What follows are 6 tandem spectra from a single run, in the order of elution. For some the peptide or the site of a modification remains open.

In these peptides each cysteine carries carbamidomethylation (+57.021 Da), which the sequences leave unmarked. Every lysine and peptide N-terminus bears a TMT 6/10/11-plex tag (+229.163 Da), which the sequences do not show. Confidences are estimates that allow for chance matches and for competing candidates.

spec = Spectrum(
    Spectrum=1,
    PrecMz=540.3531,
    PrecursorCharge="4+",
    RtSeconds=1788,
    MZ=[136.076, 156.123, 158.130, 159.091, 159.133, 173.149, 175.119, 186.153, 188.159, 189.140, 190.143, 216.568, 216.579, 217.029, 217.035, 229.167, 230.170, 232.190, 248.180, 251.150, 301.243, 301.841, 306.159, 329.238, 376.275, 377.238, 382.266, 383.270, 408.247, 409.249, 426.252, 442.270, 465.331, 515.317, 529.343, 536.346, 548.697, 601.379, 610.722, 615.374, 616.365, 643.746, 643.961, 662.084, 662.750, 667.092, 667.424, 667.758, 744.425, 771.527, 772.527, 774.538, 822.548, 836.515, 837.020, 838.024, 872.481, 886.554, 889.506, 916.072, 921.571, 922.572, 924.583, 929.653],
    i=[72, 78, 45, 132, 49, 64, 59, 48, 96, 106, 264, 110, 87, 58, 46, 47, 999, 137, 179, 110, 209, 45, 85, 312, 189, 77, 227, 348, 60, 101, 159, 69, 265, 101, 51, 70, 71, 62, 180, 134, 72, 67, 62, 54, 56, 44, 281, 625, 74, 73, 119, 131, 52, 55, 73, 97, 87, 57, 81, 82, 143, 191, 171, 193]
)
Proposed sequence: VWTQQKPVKK
Posterior probability: 0.95
Other contenders: none
Elemental formula: C90[13C]16H176N20[15N]4O22; Matched intensity: 37%
Peaks accounted for: 159.091: imm W, 230.170: cleaved tag, 301.243: a1, 329.238: b1, 376.275: y1, 465.331: y4^2, 515.317: b2, 548.697: y8^3, 610.722: y9^3, 615.374: b6^2, 616.365: b3, 643.961: y5^2, 744.425: b4, 822.548: y8^2, 872.481: b5, 929.653: y4

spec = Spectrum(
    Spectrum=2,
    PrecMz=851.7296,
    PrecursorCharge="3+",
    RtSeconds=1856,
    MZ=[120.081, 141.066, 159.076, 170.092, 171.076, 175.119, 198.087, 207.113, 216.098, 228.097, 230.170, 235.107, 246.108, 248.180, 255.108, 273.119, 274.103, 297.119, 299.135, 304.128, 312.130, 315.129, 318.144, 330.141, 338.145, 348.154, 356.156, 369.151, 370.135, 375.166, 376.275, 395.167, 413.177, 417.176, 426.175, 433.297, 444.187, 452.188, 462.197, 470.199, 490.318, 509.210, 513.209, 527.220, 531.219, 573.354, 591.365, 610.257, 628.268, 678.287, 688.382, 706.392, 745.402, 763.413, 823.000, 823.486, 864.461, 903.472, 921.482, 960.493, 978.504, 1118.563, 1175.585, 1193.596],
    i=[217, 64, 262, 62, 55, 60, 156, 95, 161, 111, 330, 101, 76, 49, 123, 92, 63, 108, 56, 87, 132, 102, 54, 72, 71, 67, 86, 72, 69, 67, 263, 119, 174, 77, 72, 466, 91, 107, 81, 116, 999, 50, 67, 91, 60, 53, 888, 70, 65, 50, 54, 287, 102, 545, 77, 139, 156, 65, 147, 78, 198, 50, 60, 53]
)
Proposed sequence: no confident match

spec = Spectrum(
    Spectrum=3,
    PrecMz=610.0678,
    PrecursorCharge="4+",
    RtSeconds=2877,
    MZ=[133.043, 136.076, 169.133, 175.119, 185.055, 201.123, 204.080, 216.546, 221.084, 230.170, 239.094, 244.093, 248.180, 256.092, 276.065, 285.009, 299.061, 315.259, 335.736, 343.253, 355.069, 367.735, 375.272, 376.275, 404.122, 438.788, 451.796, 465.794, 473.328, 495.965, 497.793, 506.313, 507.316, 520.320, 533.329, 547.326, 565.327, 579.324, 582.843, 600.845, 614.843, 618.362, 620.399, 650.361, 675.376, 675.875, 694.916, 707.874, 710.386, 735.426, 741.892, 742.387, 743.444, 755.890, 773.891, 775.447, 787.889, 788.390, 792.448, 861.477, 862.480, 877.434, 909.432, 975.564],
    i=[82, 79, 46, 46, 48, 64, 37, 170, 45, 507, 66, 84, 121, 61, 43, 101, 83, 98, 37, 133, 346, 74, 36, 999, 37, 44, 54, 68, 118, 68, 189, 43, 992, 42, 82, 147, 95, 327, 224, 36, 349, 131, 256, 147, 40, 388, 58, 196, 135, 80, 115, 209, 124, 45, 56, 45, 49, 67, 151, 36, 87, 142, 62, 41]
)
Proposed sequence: M[+15.9949]KPYYAADCAGDLMK
Posterior probability: 0.99
Other contenders: none
Elemental formula: C99[13C]12H176N21[15N]3O30S3; Matched intensity: 53%
Peaks accounted for: 133.043: imm C(cam), 136.076: imm Y, 230.170: cleaved tag, 244.093: int(AGD), 276.065: int(DC), 367.735: b2^2, 376.275: y1, 404.122: int(DCAG), 497.793: b4^2, 507.316: y2, 579.324: b5^2, 614.843: b6^2, 620.399: y3, 650.361: b7^2, 707.874: b8^2, 735.426: y4, 787.889: b9^2, 788.390: b9^2 13C, 792.448: y5, 909.432: b12^2

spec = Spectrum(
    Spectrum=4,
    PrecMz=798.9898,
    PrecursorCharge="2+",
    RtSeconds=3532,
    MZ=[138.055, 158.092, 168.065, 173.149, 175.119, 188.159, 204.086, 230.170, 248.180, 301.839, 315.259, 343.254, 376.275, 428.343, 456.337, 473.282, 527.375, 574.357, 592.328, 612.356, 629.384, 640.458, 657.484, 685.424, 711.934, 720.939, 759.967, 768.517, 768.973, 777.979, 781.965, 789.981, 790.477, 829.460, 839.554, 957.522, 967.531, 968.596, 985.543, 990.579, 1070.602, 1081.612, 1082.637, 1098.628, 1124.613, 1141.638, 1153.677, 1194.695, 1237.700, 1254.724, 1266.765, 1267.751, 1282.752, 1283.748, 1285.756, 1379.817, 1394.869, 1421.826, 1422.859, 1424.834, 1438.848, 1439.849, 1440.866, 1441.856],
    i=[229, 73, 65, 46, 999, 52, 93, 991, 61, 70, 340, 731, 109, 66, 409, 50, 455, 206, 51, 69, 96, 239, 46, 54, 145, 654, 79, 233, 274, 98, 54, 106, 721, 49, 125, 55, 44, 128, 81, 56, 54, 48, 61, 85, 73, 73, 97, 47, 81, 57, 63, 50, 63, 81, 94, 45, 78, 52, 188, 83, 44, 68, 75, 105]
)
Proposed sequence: LLALQAENALRR
Posterior probability: 0.99
Other contenders: none
Elemental formula: C67[13C]4H126N21[15N]O19; Matched intensity: 67%
Peaks accounted for: 158.092: y1-NH3, 175.119: y1, 230.170: cleaved tag, 315.259: a1, 343.254: b1, 428.343: a2, 456.337: b2, 527.375: b3, 612.356: y5-NH3, 629.384: y5, 640.458: b4, 711.934: b11^2, 768.517: b5, 789.981: precursor-H2O^2, 790.477: precursor-NH3^2, 829.460: y7, 839.554: b6, 957.522: y8, 968.596: b7, 1070.602: y9, 1082.637: b8, 1124.613: y10-NH3, 1141.638: y10, 1153.677: b9, 1237.700: y11-NH3, 1254.724: y11, 1266.765: b10, 1394.869: a11, 1422.859: b11

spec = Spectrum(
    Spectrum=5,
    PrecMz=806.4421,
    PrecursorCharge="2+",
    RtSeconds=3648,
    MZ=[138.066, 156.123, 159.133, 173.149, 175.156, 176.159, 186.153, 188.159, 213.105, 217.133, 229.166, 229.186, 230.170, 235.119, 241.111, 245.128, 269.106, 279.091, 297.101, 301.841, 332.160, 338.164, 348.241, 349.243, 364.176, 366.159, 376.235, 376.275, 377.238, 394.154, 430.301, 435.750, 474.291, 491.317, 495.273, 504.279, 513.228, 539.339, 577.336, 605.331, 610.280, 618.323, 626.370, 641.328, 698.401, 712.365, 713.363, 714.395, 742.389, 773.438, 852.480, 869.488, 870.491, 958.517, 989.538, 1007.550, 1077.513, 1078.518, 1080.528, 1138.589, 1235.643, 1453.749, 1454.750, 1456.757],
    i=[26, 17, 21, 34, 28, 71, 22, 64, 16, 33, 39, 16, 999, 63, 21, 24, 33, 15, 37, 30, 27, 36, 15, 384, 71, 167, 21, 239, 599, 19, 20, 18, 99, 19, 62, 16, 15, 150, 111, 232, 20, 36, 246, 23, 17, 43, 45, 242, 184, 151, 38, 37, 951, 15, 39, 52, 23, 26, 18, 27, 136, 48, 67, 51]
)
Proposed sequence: FPMHPFSYK
Posterior probability: 0.99
Other contenders: none
Elemental formula: C73[13C]8H116N14[15N]2O16S; Matched intensity: 84%
Peaks accounted for: 217.133: int(PF-CO), 230.170: cleaved tag, 235.119: int(HP), 241.111: int(MH-CO), 245.128: int(PF), 269.106: int(MH), 332.160: int(PFS), 349.243: a1, 366.159: int(PMH), 376.275: y1, 377.238: b1, 435.750: y5^2, 474.291: b2, 495.273: y6-H2O^2, 504.279: y6^2, 513.228: int(MHPF), 539.339: y2, 577.336: a3, 605.331: b3, 610.280: int(PMHPF), 618.323: y8^2, 626.370: y3, 714.395: a4, 742.389: b4, 773.438: y4, 852.480: y5-H2O, 870.491: y5, 989.538: y6-H2O, 1007.550: y6, 1138.589: y7, 1235.643: y8

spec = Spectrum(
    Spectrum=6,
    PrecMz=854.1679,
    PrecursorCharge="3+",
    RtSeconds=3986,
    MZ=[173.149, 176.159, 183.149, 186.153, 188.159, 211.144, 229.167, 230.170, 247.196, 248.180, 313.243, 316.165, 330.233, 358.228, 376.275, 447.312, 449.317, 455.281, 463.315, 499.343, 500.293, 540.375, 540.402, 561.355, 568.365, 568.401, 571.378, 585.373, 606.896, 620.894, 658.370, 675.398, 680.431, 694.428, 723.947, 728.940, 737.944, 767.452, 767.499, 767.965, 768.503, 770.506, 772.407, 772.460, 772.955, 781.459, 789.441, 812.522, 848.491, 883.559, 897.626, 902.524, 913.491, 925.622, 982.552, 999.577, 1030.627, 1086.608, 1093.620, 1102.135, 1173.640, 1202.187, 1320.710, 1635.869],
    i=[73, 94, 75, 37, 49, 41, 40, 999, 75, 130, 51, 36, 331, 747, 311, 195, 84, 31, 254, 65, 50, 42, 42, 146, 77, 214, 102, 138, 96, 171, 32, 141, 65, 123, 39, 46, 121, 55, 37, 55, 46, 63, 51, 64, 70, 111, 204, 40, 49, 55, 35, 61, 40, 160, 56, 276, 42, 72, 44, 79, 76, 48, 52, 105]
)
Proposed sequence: QPLKPFAFSSPLNNNAK
Posterior probability: 0.99
Other contenders: none
Elemental formula: C110[13C]12H193N26[15N]3O30; Matched intensity: 81%
Peaks accounted for: 183.149: int(PL-CO), 211.144: int(PL), 230.170: cleaved tag, 316.165: int(PFA), 330.233: a1, 358.228: b1, 376.275: y1, 447.312: y2, 455.281: b2, 463.315: b4^2, 500.293: y7^2, 540.375: a3, 561.355: y3, 568.365: b3, 568.401: int(PLK), 585.373: b6^2, 620.894: b7^2, 658.370: y4-NH3, 675.398: y4, 694.428: b8^2, 728.940: b9-H2O^2, 737.944: b9^2, 772.407: y5-NH3, 772.460: b10-H2O^2, 772.955: b10-H2O^2 13C, 781.459: b10^2, 789.441: y5, 812.522: int(PLKPF), 848.491: precursor-NH3^3, 883.559: int(PLKPFA), 897.626: a4, 902.524: y6, 925.622: b4, 982.552: y7-NH3, 999.577: y7, 1086.608: y8, 1093.620: y16-NH3^2, 1102.135: y16^2, 1173.640: y9, 1320.710: y10, 1635.869: y13

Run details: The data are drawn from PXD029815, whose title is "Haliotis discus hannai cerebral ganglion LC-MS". The material is from Haliotis discus hannai. Ganglia lysed in urea/SDS buffer, trypsin digested, desalted, TMT 10-plex labelled, high-pH C18 fractionated into 10 fractions; EASY-nLC 1200 with Q Exactive HF-X, positive DDA, top-40 HCD. The sample: run type: fraction series; material: cerebral ganglion; time of day: 00:00 (group D) and 12:00 (group L) mixed in TMT set. The peptides come from proteins digested with trypsin. Precursors were fragmented using HCD.